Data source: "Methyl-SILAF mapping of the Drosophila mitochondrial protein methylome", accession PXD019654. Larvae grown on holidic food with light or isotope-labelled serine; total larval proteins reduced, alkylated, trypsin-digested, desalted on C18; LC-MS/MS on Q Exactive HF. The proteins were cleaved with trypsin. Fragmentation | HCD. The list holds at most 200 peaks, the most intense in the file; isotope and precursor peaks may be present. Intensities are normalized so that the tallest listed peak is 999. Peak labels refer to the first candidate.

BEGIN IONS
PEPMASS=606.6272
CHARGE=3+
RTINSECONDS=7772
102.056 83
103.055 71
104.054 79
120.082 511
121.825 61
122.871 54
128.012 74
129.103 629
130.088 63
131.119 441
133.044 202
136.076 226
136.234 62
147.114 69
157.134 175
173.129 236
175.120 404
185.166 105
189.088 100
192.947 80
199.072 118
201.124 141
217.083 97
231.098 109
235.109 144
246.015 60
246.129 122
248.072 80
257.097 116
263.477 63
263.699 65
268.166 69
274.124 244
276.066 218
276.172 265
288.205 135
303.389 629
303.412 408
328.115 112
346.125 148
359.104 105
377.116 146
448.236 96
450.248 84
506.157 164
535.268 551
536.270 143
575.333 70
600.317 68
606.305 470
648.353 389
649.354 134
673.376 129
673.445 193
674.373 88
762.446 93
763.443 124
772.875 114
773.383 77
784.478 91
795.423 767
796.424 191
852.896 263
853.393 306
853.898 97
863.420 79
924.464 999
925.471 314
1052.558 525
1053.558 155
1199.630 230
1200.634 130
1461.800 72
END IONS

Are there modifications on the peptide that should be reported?
Yes, it carries carbamidomethylation on C2 and carbamidomethylation on C12.

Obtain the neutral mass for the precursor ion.
1816.860 Da [(m/z − 1.00728) × 3].

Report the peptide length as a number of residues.
It has 14 residues.

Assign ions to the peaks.
175.120 y1 +R | 288.205 y2 +I | 448.236 y3 +C(cam) | 535.268 y4 +S | 648.353 y5 +L | 795.423 y6 +F | 924.464 y7 +E | 1052.558 y8 +K | 1199.630 y9 +F | 600.317 y9(2+) | 772.875 y12(2+) +DTE | 852.896 y13(2+) +C(cam) | 274.124 b2 +IC(cam) | 246.129 a2 | 173.129 internal-LS-CO | 189.088 internal-DT-CO | 199.072 internal-DT-H2O | 201.124 internal-LS | 217.083 internal-DT | 231.098 internal-TE | 248.072 internal-SC(cam) | 276.066 internal-C(cam)D | 276.172 internal-FK | 328.115 internal-DTE-H2O | 346.125 internal-DTE | 359.104 internal-C(cam)DT-H2O | 377.116 internal-C(cam)DT | 506.157 internal-C(cam)DTE | 102.056 E immonium | 120.082 F immonium | 133.044 C(cam) immonium | 536.270 y4 isotope | 649.354 y5 isotope | 773.383 y12(2+) isotope | 796.424 y6 isotope | 853.393 y13(2+) isotope | 853.898 y13(2+) 2nd isotope | 925.471 y7 isotope | 1053.558 y8 isotope | 1200.634 y9 isotope

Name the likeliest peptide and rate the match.
IC(cam)DTEFKEFLSC(cam)IR - high